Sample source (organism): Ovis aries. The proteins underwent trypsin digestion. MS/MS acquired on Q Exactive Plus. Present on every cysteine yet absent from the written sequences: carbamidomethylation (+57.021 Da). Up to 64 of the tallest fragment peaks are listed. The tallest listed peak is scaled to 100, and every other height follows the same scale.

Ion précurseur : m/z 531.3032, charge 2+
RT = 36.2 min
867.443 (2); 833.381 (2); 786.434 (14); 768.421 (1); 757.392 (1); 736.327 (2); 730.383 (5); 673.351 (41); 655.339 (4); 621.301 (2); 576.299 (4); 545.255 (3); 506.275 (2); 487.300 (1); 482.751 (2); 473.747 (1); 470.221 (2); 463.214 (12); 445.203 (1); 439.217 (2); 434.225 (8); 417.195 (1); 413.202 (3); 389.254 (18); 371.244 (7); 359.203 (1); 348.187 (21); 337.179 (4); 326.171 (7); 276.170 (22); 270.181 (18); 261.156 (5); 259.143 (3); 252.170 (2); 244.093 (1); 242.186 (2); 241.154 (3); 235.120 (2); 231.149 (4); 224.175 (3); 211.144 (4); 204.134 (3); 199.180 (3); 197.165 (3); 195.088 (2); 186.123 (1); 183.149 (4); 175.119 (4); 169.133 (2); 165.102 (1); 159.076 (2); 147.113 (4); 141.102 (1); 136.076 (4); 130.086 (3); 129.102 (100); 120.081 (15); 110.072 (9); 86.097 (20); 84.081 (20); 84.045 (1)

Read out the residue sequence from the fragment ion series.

The precursor, m/z 531.3032 with charge state 2+, has neutral mass 1060.592 Da.

The y series is read from the C-terminus and starts from water plus a proton (19.018):
y1 147.113: +128.095 = K
y2 204.134: +57.021 = G
y3 261.156: +57.022 = G
y4 348.187: +87.031 = S
y5 463.214: +115.027 = D
y6 576.299: +113.085 = L/I
y7 673.351: +97.052 = P
y8 786.434: +113.083 = L/I
From: last y ion; to: whole peptide (MH+); difference: 275.17 = a gap (could be F + K, in either order)

b series, read from the N-terminus, beginning at a proton (1.007):
b2 276.170: +275.163 = a gap (could be F + K, in either order)
b3 389.254: +113.084 = L/I

From these steps alone: <gap 275.163>LPLDSGGK. L = Leu or Ile.

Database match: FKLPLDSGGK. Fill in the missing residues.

The gap of 275.163 is FK, calculated 275.163.
Total: 1060.592 Da calculated, 1060.592 Da from the precursor.

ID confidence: 0.99
Fragment ions: 84.081 -> imm K-NH3, 86.097 -> imm L/I, 120.081 -> imm F, 129.102 -> y1-H2O+, 130.086 -> y1-NH3+, 147.113 -> y1+, 183.149 -> internal LP-CO, 186.123 -> y2-H2O+, 204.134 -> y2+, 211.144 -> internal LP, 242.186 -> internal KL, 259.143 -> b2-NH3+, 261.156 -> y3+, 276.170 -> b2+, 326.171 -> internal PLD, 337.179 -> y7++, 348.187 -> y4+, 371.244 -> b3-H2O+, 389.254 -> b3+, 413.202 -> internal PLDS, 445.203 -> y5-H2O+, 463.214 -> y5+, 470.221 -> internal PLDSG, 576.299 -> y6+, 655.339 -> y7-H2O+, 673.351 -> y7+, 768.421 -> y8-H2O+, 786.434 -> y8+
Probable co-eluting peptide: LIPDDVMTR [z=2] - 175.119 -> y1+, 506.275 -> y4+, 621.301 -> y5+, 736.327 -> y6+, 833.381 -> y7+